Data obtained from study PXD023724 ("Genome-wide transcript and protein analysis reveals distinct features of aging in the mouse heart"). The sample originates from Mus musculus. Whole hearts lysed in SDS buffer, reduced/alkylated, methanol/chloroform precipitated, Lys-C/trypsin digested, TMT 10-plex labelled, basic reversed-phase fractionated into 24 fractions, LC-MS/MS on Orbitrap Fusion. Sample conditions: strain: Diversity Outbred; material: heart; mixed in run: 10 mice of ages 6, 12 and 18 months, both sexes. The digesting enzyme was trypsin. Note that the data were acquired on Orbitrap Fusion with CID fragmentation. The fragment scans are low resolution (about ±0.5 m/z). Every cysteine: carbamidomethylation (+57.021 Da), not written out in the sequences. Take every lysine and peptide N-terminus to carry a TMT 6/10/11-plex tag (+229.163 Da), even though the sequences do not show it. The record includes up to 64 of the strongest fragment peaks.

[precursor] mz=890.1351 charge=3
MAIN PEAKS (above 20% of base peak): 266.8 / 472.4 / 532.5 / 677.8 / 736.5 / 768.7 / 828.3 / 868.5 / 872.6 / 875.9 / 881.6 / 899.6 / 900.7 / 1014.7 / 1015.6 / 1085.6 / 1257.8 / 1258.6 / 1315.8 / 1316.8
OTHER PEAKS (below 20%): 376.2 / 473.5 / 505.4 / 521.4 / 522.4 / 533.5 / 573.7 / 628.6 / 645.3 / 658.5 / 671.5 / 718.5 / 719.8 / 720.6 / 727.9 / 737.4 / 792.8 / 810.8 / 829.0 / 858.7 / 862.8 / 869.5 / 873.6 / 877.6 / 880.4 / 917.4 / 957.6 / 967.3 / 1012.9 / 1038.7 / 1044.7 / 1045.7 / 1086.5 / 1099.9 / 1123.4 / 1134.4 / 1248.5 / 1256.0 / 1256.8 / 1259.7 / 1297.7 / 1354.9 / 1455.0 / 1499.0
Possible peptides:
  LETYYN[+0.9840]ATEPVISFYDKR: 98%
Chemical formula: C118[13C]8H188N24[15N]2O37
Monoisotopic mass: 2667.3838 Da
Matched intensity: 55%
Bond coverage: 10 of 17
From protein: Adenylate kinase isoenzyme 1 (Ak1, Q9R0Y5)
Protein positions: 150-167
Protein's organism: Mus musculus
Measured neutral mass: 2667.383 Da
Peak labels: 532.5 is y2, 266.8 is y2²⁺, 957.6 is y5, 1044.7 is y6, 1256.8 is y8, 677.8 is y9²⁺, 792.8 is y11²⁺, 828.3 is y12²⁺, 967.3 is y14²⁺, 645.3 is y14³⁺, 472.4 is b2, 736.5 is b4, 899.6 is b5, 1014.7 is b6, 1085.6 is b7, 1315.8 is b9, 658.5 is b9²⁺, 718.5 is b4-H2O, 881.6 is b5-H2O, 1297.7 is b9-H2O, 533.5 is y2 13C, 737.4 is b4 13C, 1015.6 is b6 13C, 1045.7 is y6 13C, 1316.8 is b9 13C